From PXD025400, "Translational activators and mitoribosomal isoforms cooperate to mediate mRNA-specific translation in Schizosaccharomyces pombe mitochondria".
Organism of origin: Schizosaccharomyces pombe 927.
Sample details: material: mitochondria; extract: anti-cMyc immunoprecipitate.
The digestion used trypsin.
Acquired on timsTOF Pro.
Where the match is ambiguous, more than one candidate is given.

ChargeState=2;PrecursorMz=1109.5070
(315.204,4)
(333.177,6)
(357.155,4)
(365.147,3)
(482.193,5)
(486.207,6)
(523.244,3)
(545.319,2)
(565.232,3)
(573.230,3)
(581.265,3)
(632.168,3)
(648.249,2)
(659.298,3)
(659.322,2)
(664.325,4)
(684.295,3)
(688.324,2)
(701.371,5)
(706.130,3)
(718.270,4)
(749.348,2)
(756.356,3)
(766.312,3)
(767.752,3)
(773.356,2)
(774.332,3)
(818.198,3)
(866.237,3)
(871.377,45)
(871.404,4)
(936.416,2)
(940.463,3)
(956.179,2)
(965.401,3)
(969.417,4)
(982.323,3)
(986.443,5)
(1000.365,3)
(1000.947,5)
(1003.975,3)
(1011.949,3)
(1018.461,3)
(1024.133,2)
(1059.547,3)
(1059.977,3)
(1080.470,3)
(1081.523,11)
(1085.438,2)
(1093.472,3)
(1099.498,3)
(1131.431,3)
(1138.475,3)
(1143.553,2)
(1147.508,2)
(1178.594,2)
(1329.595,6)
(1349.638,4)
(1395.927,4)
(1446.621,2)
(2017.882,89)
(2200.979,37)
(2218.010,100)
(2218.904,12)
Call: VTPQMESYSNPIPDYYGEK
Assignment confidence: 99%
Next best: -
Mods: none; Chemical formula: C99H144N22O34S; Calculated mass: 2216.9936 Da; Mass error: +2.6 ppm; Bonds covered: 9 of 18; Protein match: Presequence translocated-associated motor subunit pam17, mitochondrial (pam17, O94539); Stretches of unproven order: P3-S7, S9-N10, P11-I12, G17-K19
Assignments:
2218.010: precursor
2017.882: y17
871.377: y7
1081.523: y9
1329.595: b12-H2O
333.177: y3
1000.947: y17-NH3^2
774.332: y6
1059.977: y18^2
659.298: y5
365.147: YSN internal
773.356: b7
749.348: PIPDYY internal
936.416: b8